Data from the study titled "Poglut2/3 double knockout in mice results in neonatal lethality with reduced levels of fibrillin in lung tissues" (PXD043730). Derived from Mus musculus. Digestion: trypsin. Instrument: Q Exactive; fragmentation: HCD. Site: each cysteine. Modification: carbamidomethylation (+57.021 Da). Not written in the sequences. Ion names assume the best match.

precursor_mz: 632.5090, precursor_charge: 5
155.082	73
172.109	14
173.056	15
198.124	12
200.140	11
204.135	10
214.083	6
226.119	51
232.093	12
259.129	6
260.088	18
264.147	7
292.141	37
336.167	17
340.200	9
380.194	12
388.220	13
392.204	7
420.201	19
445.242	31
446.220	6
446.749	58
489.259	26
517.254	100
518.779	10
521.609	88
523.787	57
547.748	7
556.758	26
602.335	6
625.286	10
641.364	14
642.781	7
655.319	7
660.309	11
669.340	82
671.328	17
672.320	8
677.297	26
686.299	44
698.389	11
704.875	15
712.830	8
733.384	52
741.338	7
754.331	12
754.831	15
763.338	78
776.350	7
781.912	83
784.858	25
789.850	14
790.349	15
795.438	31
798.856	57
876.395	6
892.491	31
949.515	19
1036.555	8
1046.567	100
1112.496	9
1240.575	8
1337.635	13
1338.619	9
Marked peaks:
204.14	y2 +GK
388.22	y4 +PS
445.24	y5 +G
641.36	y7 +PV
698.39	y8 +G
795.44	y9 +P
892.49	y10 +P
446.75	y10++
949.52	y11 +G
1046.57	y12 +P
523.79	y12++
704.88	y16++
733.38	y17++ +G
489.26	y17+++
781.91	y18++ +P
521.61	y18+++
173.06	b2 +DG
260.09	b3 +S
642.78	b14++
686.30	b15++ +S
763.34	b17++ +PG
798.86	b18++ +A
264.15	y6-NH3++
677.30	b15-H2O++
754.33	b17-H2O++
754.83	b17-NH3++
789.85	b18-H2O++
790.35	b18-NH3++
232.09	a3
155.08	int. PG
226.12	int. PGA
292.14	int. PGH
340.20	int. PGGK
380.19	int. PGAPG
446.22	int. PGHPG
517.25	int. PGAPGH
Proposed peptide: DGSPGGKGDRGENGSPGAPGAPGHPGPPGPVGPSGK
Estimated probability: 98%
Modified residues: none
Molecular formula: C132H204N44O47
Calculated monoisotopic mass: 3157.4925 Da
Error: +5.1 ppm
Bonds covered: 17 of 35
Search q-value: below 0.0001
Protein match: Collagen alpha-1(III) chain (Col3a1, P08121)
Location: 1024-1059
Organism: Mus musculus
Precursor neutral mass: 3157.509 Da